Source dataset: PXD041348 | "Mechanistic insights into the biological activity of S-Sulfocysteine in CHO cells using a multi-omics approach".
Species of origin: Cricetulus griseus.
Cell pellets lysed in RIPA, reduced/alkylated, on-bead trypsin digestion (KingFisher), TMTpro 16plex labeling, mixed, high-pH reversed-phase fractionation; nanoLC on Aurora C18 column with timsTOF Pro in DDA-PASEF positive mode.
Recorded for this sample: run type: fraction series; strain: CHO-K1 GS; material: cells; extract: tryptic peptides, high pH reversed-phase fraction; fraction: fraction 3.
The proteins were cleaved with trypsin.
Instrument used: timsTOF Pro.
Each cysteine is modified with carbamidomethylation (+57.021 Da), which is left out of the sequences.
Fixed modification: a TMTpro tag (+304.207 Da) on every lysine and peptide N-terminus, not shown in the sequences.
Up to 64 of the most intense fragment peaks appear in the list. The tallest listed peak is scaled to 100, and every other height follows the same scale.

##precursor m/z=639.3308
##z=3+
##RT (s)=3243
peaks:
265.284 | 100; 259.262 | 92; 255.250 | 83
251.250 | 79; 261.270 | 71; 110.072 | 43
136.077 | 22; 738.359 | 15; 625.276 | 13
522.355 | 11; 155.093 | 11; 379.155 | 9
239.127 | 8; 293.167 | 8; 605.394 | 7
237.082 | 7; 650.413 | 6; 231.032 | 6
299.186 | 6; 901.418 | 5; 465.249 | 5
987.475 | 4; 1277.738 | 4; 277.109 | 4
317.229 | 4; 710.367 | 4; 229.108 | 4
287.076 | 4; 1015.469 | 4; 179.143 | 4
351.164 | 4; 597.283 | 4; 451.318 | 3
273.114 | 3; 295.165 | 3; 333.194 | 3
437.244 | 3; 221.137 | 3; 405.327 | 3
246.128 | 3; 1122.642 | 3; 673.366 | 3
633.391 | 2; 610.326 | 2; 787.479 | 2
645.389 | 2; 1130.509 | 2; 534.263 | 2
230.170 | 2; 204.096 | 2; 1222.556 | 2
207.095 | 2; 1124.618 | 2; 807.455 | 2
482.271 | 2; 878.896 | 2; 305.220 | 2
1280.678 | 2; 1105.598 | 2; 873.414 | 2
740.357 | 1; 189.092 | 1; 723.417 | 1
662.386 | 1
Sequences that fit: {"CCLYNNHQAK": "near certain, 99%"}
Theoretical neutral mass: 1914.9690 Da; Precursor error: +0.8 ppm; Share of listed intensity explained: 20%; Measured neutral mass: 1914.971 Da; Order taken from the database: none
Ions assigned: imm H at 110.072, imm Y at 136.077, a1 at 437.244, y1 at 451.318, b1 at 465.249, y2 at 522.355, a2 at 597.283, b2 at 625.276, y3-NH3 at 633.391, y3 at 650.413, a3 at 710.367, b3 at 738.359, y4 at 787.479, b4 at 901.418, a5 at 987.475, b5 at 1015.469